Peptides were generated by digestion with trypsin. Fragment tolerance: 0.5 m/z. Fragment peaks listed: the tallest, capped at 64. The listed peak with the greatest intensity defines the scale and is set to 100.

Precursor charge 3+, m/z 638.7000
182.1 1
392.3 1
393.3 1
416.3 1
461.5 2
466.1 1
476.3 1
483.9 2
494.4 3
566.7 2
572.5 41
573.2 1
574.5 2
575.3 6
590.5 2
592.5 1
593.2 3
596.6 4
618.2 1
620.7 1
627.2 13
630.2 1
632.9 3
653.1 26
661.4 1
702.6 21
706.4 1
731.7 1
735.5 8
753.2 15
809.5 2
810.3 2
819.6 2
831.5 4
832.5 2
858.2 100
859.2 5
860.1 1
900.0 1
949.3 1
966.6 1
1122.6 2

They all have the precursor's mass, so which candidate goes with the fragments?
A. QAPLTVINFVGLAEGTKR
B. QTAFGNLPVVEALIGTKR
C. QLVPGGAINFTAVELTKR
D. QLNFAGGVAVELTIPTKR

Option A, QAPLTVINFVGLAEGTKR.

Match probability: 99%
Fragment ions:
b5-NH3: 494.4
y16(3+): 572.5
y11(2+): 596.6
b12(2+): 627.2
prec-H2O(3+): 632.9
y12(2+): 653.1
y13(2+): 702.6
y14(2+): 753.2
y8: 831.5
y8 M+1: 832.5
y16(2+): 858.2